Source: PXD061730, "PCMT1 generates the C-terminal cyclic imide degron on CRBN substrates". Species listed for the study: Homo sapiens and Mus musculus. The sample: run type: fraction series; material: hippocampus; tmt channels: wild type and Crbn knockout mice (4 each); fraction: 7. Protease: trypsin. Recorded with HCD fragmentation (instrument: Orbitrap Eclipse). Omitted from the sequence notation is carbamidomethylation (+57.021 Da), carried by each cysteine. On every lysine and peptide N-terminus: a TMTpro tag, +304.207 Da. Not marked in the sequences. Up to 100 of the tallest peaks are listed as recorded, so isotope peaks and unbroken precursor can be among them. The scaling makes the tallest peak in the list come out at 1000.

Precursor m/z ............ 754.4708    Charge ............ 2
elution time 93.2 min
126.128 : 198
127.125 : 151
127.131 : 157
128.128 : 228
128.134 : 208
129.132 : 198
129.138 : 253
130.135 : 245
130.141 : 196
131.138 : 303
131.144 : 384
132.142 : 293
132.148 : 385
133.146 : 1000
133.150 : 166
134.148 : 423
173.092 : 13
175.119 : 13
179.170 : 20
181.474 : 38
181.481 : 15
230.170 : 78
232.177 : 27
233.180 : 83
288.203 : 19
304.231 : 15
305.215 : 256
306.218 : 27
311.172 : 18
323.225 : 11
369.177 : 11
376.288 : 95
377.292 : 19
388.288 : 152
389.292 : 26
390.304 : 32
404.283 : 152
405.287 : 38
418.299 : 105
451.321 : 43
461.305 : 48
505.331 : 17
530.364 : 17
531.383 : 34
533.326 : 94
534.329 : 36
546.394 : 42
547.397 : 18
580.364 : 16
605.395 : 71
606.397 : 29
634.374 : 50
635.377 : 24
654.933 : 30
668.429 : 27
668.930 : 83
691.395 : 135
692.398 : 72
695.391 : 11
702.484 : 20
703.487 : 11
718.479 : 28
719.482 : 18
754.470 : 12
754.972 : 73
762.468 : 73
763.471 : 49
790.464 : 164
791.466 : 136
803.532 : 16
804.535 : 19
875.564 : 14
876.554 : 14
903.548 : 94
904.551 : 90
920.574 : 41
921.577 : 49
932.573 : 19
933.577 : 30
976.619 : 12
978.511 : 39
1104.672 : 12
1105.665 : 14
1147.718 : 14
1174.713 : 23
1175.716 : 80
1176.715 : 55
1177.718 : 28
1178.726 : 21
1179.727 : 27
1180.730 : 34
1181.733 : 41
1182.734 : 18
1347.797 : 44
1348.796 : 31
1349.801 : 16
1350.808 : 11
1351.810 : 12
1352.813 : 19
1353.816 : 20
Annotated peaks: 173.092 y_2+; 605.395 y_3+; 718.479 y_4+; 404.283 b_1+; 533.326 b_2+; 634.374 b_3+; 691.395 b_4+; 790.464 b_5+; 903.548 b_6+; 668.429 b_7++; 376.288 a_1+; 505.331 a_2+; 762.468 a_5+; 754.470 prec++; 702.484 int GVLK; 305.215 intact tag; 126.128 tag reporter; 127.125 tag reporter; 127.131 tag reporter; 128.128 tag reporter; 128.134 tag reporter; 129.132 tag reporter; 129.138 tag reporter; 130.135 tag reporter; 130.141 tag reporter; 131.138 tag reporter; 131.144 tag reporter; 132.142 tag reporter; 132.148 tag reporter; 133.146 tag reporter; 133.150 tag reporter; 134.148 tag reporter; 306.218 intact tag isotope; 377.292 a_1+ isotope; 405.287 b_1+ isotope; 534.329 b_2+ isotope; 606.397 y_3+ isotope; 635.377 b_3+ isotope; 692.398 b_4+ isotope; 703.487 int GVLK isotope; 719.482 y_4+ isotope; 763.471 a_5+ isotope; 791.466 b_5+ isotope; 904.551 b_6+ isotope
Candidate: VETGVLKPG
Confidence: 99%
Other candidates: none close
Formula: C56[13C]14H120N12[15N]4O19
Matched intensity: 78%
Bonds covered: 7 of 8
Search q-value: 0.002
Observed mass: 1506.927 Da
Residues the ladder does not order: P8-G9